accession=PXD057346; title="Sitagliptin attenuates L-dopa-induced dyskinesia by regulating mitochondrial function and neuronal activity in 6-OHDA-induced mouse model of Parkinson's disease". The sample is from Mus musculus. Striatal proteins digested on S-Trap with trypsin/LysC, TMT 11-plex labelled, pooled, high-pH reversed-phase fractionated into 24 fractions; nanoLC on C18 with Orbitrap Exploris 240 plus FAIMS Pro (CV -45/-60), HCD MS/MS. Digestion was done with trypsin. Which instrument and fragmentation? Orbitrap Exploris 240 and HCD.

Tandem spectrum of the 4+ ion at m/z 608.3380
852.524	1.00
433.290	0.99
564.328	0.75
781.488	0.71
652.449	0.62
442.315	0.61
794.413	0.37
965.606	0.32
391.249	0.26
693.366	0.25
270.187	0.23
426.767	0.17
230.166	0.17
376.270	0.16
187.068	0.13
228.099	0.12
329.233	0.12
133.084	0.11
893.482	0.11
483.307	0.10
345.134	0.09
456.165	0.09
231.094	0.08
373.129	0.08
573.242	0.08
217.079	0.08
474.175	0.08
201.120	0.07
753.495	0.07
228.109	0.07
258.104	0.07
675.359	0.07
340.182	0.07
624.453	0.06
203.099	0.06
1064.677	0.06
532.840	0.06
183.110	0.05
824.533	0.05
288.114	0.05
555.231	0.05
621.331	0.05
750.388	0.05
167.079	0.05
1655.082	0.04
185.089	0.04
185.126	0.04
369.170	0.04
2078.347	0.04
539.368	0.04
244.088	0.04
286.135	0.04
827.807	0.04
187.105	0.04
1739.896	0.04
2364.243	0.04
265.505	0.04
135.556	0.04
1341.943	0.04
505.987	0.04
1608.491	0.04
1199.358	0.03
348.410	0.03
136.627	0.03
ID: (tmt)-VLPLEALVTDAGEVTEMGK(tmt) (confidence 99%)
Elemental formula: C102[13C]8H186N22[15N]2O34S
Calculated mass: 2429.3493 Da
Explained intensity: 78%
Bonds covered: 14 of 18
Taxon: Mus musculus
Order taken from the database: T9-E13
Annotation: b6+ at 852.524, y2+ at 433.290, y3+ at 564.328, b5+ at 781.488, b4+ at 652.449, b2+ at 442.315, y5+ at 794.413, b7+ at 965.606, y4+ at 693.366, whole tag at 230.166, y1+ at 376.270, DA internal at 187.068, b1+ at 329.233, y6+ at 893.482, TDAG internal at 345.134, TE internal at 231.094, DAGE internal at 373.129, TD internal at 217.079, VT internal at 201.120, a5+ at 753.495, AGE internal at 258.104, y4-H2O+ at 675.359, PLE internal at 340.182, a4+ at 624.453, TE-CO internal at 203.099, b8+ at 1064.677, VT-H2O internal at 183.110, a6+ at 824.533, TDA internal at 288.114, AL internal at 185.126, b3+ at 539.368, DAG internal at 244.088, GEV internal at 286.135